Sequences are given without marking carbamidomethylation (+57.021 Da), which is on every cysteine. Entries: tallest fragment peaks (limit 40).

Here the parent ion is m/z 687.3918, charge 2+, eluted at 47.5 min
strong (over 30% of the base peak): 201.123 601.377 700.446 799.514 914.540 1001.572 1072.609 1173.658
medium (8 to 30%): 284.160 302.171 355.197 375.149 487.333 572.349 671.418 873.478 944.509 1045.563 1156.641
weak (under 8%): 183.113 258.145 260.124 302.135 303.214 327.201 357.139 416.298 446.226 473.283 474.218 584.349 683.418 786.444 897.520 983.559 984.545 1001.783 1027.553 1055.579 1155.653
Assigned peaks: 303.214 is y2 | 416.298 is y3 | 487.333 is y4 | 601.377 is y5 | 700.446 is y6 | 799.514 is y7 | 914.540 is y8 | 1001.572 is y9 | 1072.609 is y10 | 1173.658 is y11 | 201.123 is b2 | 302.171 is b3 | 584.349 is y5-NH3 | 683.418 is y6-NH3 | 897.520 is y8-NH3 | 983.559 is y9-H2O | 984.545 is y9-NH3 | 1055.579 is y10-NH3 | 1155.653 is y11-H2O | 1156.641 is y11-NH3 | 183.113 is b2-H2O | 284.160 is b3-H2O | 355.197 is b4-H2O | 260.124 is int. TAS | 302.135 is int. SDV | 375.149 is int. TASD
Rank 1: TVTASDVVNALRK
Probability: 99%
Other possibilities: none in contention
Chemical formula: C58H104N18O20
Calculated mass: 1372.7674 Da
Precursor mass error: +1.2 ppm
Matched intensity: 83%
Bonds covered: 10 of 12
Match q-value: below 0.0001
Precursor neutral mass: 1372.769 Da
Order taken from the database: T1-V2, R12-K13

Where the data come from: The sample material stems from Leishmania mexicana MHOM/GT/2001/U1103. The sample: strain: MHOM/GT/2001/U1103 Cas9 T7; material: flagellar skeletons (axonemes) of promastigotes; genotype: parental (Cas9 T7); extract: detergent- and salt-insoluble flagellar skeleton fraction. Proteins were digested with trypsin. Which instrument and fragmentation? Q Exactive and HCD.